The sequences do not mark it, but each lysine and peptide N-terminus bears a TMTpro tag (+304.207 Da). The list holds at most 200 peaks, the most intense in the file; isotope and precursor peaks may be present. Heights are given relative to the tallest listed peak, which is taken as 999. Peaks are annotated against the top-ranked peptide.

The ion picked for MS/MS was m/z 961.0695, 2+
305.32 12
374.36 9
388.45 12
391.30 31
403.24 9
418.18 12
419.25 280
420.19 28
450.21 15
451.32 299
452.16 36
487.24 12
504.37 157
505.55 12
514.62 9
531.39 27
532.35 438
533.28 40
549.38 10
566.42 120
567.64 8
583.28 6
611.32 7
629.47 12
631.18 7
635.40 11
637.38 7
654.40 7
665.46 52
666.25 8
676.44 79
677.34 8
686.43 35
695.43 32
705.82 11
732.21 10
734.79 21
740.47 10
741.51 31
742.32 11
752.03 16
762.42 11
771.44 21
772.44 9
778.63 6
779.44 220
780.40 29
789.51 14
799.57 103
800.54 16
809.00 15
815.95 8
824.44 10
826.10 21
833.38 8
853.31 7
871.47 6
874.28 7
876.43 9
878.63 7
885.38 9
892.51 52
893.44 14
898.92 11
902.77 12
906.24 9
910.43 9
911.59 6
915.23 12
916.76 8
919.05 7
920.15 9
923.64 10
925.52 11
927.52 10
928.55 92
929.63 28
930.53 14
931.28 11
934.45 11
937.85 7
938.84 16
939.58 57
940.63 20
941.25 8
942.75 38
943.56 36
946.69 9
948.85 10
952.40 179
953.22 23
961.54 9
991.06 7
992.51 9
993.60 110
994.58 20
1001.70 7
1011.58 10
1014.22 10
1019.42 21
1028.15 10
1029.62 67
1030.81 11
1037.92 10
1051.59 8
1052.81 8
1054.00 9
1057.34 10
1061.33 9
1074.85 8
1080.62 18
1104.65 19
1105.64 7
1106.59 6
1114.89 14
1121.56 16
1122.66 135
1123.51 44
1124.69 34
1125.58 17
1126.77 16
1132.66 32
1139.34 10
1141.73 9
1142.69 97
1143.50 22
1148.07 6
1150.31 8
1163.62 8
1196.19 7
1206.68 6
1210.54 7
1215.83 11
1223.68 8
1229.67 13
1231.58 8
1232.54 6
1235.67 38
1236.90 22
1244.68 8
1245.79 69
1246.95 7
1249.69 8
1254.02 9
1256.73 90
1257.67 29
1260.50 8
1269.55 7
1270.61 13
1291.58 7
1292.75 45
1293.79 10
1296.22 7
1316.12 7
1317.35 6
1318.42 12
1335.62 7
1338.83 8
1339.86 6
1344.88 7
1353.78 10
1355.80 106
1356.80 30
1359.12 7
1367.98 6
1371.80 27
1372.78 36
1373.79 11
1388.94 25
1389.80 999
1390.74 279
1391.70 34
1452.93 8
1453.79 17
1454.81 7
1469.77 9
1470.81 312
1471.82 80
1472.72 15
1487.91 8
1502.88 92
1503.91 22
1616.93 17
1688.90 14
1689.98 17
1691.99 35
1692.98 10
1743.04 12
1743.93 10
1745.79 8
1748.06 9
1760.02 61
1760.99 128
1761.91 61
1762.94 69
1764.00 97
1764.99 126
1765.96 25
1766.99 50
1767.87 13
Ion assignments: 451.32 is y1, 566.42 is y2, 665.46 is y3, 779.44 is y4, 892.51 is y5, 993.60 is y6, 1122.66 is y7, 1235.67 is y8, 1292.75 is y9, 1389.80 is y10, 695.43 is y10²⁺, 1502.88 is y11, 419.25 is b1, 532.35 is b2, 686.43 is b4, 799.57 is b5, 928.55 is b6, 1029.62 is b7, 1142.69 is b8, 1256.73 is b9, 1355.80 is b10, 1470.81 is b11, 1371.80 is y10-H2O, 1372.78 is y10-NH3, 391.30 is a1, 504.37 is a2, 771.44 is a5, 952.40 is precursor-H2O²⁺, 420.19 is b1 M+1, 452.16 is y1 M+1, 533.28 is b2 M+1, 780.40 is y4 M+1, 800.54 is b5 M+1, 893.44 is y5 M+1, 929.63 is b6 M+1, 994.58 is y6 M+1, 1030.81 is b7 M+1, 1123.51 is y7 M+1, 1143.50 is b8 M+1, 1257.67 is b9 M+1, 1293.79 is y9 M+1, 1356.80 is b10 M+1, 1373.79 is y10-NH3 M+1, 1390.74 is y10 M+1, 1471.82 is b11 M+1, 1503.91 is y11 M+1
Likeliest peptide: NIPGIETINVDK (confident)
Mods: only the fixed ones
Precursor error: +3.5 ppm
Bond coverage: 11 of 11
Protein match: Large ribosomal subunit protein uL4 (RpL4, P09180)
Residues: 226-237
Protein's organism: Drosophila melanogaster

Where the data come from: The biological source of the sample is Drosophila melanogaster. The study maps proteins in proximity to the receptor tyrosine kinase Alk in the Drosophila larval brain by in vivo proximity labelling with BirA*, TurboID and miniTurbo fused to endogenous Alk via CRISPR/Cas9 knock-in. Biotinylated proteins were enriched on streptavidin and quantified by multiplexed TMTpro LC-MS/MS against control brains. The sample: material: larval brain; extract: streptavidin pull-down of biotinylated proteins. Digestion was done with trypsin. Data were collected with CID fragmentation on Orbitrap Fusion Lumos. Fragment tolerance: 0.5 m/z.